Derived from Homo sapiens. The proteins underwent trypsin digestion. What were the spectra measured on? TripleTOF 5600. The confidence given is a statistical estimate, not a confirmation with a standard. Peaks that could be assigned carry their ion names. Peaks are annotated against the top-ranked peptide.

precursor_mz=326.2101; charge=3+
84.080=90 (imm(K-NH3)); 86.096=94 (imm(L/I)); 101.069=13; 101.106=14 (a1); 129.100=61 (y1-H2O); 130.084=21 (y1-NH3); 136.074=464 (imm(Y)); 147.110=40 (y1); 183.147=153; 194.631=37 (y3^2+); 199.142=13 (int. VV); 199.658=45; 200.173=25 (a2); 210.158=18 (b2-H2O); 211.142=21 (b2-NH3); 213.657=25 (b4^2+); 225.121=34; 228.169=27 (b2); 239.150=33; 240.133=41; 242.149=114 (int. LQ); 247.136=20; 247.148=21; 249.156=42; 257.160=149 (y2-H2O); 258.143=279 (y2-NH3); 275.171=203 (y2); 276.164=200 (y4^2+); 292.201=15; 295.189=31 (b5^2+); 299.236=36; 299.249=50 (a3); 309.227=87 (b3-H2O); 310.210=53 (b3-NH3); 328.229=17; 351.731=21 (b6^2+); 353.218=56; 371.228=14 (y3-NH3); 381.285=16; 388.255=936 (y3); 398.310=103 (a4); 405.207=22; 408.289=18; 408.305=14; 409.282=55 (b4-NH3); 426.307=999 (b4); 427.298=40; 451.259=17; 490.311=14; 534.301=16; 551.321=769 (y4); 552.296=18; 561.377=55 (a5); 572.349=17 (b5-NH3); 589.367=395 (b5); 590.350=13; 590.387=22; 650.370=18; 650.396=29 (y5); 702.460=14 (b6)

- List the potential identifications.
  KVVVYLQK (0.99)

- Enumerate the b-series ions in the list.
  b2, b4, b5 and b6.